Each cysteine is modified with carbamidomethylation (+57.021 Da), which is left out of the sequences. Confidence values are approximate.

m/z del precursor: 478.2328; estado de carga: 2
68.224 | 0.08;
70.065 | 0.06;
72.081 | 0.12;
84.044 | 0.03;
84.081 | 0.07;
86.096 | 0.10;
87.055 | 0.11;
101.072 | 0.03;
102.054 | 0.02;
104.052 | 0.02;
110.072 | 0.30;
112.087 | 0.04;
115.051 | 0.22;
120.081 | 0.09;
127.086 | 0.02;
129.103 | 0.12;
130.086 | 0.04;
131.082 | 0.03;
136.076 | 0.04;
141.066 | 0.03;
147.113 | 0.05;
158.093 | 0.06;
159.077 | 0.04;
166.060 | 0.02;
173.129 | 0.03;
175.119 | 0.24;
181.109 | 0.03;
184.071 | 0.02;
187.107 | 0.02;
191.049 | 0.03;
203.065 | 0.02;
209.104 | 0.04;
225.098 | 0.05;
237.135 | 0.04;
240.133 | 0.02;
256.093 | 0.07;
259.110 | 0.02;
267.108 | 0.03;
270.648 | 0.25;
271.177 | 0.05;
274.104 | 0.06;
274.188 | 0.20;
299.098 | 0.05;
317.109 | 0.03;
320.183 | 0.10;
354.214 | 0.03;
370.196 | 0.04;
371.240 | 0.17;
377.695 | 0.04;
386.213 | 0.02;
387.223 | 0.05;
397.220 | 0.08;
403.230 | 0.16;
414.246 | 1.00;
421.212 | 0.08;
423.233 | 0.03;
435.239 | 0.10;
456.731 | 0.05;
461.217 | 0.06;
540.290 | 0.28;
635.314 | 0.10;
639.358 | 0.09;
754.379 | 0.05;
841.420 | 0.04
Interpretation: (carb)-ASDVHEVR (firm, 99%)
PTMs: carbamylation on the N-terminus
Calculated monoisotopic mass: 954.4519 Da
Precursor error: -0.9 ppm
Intensity explained: 46%
Bonds covered: 7 of 7
Taxon: Homo sapiens
Peak annotations:
  72.081 immonium V
  84.044 immonium E-H2O
  87.055 a1
  102.054 immonium E
  110.072 immonium H
  112.087 immonium R-NH3
  115.051 b1
  158.093 y1-NH3
  175.119 y1
  184.071 b2-H2O
  203.065 int SD
  237.135 int VH
  267.108 int HE
  270.648 y4++
  274.188 y2
  299.098 b3-H2O
  317.109 b3
  320.183 y5++
  377.695 y6++
  403.230 y3
  421.212 y7++
  540.290 y4
  639.358 y5
  754.379 y6
  841.420 y7

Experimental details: The material is from Homo sapiens. Experimental condition: material: lung tissue; clinical group: lung squamous cell carcinoma tumor; method: label-free LC-MS/MS, Q Exactive, basic reversed-phase fractionation; fraction: bRPLC fraction 07. The peptides result from digestion with trypsin. Fragmentation type: HCD.